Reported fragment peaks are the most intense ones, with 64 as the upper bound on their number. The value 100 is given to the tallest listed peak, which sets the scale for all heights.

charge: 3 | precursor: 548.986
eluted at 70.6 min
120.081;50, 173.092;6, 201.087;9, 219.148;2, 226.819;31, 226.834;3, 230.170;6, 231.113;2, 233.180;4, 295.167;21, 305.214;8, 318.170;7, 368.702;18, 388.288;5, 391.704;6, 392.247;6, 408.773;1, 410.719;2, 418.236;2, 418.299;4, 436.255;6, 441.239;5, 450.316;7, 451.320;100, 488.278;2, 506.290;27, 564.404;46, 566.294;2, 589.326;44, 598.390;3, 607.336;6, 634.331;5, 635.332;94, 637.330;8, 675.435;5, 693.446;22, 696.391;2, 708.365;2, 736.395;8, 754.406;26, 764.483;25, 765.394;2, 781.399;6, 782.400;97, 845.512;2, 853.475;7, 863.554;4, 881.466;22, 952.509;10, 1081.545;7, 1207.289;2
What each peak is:
- Imm-F, 120.081
- int(AE-CO), 173.092
- int(AE), 201.087
- intact tag, 305.214
- b1, 392.247
- y1, 451.320
- b2-H2O, 488.278
- b2, 506.290
- y2, 564.404
- a3, 607.336
- b3, 635.332
- y3-H2O, 675.435
- y3, 693.446
- a4, 754.406
- y4, 764.483
- b4, 782.400
- a5, 853.475
- y5, 863.554
- b5, 881.466
- b6, 952.509
- b7, 1081.545
Ranked matches:
1. [TMTpro]-SNT[Formyl]FVAELK[TMTpro] (prob. 0.90)
Calculated monoisotopic mass: 1643.9380 Da; Bonds covered: 8 of 8; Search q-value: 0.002; Measured neutral mass: 1643.936 Da

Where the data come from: Protein cleavage by trypsin. The instrument in this experiment was Orbitrap Fusion Lumos.